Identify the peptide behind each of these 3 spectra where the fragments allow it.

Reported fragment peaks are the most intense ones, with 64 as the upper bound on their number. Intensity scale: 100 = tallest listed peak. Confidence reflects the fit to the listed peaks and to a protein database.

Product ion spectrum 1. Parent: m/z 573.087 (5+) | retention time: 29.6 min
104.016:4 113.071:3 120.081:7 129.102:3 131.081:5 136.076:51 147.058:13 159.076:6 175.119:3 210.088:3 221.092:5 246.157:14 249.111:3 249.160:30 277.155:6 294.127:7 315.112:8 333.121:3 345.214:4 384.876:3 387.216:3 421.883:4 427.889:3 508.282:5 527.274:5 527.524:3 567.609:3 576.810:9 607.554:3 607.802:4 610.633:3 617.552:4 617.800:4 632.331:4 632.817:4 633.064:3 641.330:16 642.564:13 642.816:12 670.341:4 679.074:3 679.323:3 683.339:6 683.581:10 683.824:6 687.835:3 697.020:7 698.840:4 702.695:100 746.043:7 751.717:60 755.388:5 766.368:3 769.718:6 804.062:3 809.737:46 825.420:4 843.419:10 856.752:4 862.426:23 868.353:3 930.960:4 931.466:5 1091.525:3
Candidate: IYGTC(pam)FPNRTQLDEHLERLEEAR [75%]
Observed mass: 2860.399 Da
Assignments: 120.08: imm. F, 131.08: internal GT-CO, 136.08: imm. Y, 159.08: internal GT, 175.12: y1, 221.09: internal YG, 246.16: y2, 249.16: a2, 277.16: b2, 315.11: internal GTC(pam)-H2O, 333.12: internal GTC(pam), 384.88: y9³⁺, 387.22: y6²⁺, 427.89: y10³⁺, 508.28: y8²⁺, 576.81: y9²⁺, 632.33: y15³⁺, 632.82: y10-NH3²⁺, 641.33: y10²⁺, 670.34: y16³⁺, 698.84: y11²⁺, 702.70: y17³⁺, 751.72: y18³⁺, 755.39: y12²⁺, 809.74: y19³⁺, 843.42: y20³⁺, 862.43: y21³⁺

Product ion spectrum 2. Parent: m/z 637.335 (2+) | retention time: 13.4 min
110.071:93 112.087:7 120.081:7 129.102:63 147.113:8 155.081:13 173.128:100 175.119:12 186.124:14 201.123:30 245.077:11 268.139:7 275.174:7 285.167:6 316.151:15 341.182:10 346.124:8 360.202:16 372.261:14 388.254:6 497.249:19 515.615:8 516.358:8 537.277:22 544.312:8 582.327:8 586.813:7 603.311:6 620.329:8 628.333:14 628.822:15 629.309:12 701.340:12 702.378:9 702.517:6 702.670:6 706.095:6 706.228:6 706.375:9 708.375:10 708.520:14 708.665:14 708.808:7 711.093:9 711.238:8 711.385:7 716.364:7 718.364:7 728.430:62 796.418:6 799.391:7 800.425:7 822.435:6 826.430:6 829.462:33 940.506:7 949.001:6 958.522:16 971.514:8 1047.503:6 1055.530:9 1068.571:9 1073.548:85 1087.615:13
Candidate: TVDETPDKIGAK [99%]
Elemental formula: C54H92N14O21; Observed mass: 1272.655 Da; Termini: one end was not made by the enzyme
Assignments: 129.10: y1-H2O, 147.11: y1, 173.13: a2, 201.12: b2, 245.08: internal DE, 275.17: y3, 316.15: b3, 341.18: internal PDK, 346.12: internal DET, 388.25: y4, 537.28: y10²⁺, 582.33: internal PDKIGA, 586.81: y11²⁺, 628.33: precursor-H2O²⁺, 628.82: precursor-NH3²⁺, 728.43: y7, 940.51: y9-H2O, 958.52: y9, 1055.53: y10-H2O, 1073.55: y10

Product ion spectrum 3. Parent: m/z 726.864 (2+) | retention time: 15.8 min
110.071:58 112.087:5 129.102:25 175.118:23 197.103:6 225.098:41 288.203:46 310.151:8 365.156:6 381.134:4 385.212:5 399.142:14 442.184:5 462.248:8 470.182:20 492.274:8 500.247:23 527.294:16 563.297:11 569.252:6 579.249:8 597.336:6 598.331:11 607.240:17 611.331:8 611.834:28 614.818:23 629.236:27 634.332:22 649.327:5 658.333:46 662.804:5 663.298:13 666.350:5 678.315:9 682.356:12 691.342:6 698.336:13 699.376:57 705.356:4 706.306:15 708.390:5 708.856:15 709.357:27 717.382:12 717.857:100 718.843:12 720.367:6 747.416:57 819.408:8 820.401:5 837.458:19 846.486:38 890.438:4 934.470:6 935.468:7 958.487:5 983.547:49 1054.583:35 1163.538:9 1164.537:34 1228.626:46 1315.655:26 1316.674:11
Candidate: HSC(pam)AHVLATAICR [90%]
Elemental formula: C60H101N21O17S2; Observed mass: 1451.713 Da
Assignments: 110.07: imm. H, 112.09: imm. R-NH3, 175.12: y1, 197.10: a2, 225.10: b2, 381.13: b3-H2O, 399.14: b3, 442.18: a4, 462.25: y4, 470.18: b4, 492.27: y9²⁺, 563.30: y5, 579.25: a5, 607.24: b5, 614.82: y11²⁺, 634.33: y6, 649.33: y12-H2O²⁺, 658.33: y12²⁺, 678.32: a6, 706.31: b6, 717.86: precursor-H2O²⁺, 747.42: y7, 846.49: y8, 890.44: b8, 983.55: y9, 1054.58: y10, 1228.63: y11, 1315.66: y12

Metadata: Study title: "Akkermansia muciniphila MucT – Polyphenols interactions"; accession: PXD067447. The sample was taken from Akkermansia muciniphila ATCC BAA-835. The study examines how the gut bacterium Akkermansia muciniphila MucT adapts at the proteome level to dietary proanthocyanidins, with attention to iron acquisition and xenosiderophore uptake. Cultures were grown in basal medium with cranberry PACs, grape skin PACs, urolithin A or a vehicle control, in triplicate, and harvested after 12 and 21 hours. Experimental condition: strain: MucT (ATCC BAA-835); material: cells; medium: basal medium; treatment: vehicle control; time: 21 h. Peptides were generated by digestion with trypsin. Fragmentation was carried out by HCD, with Orbitrap Exploris 480 as the instrument.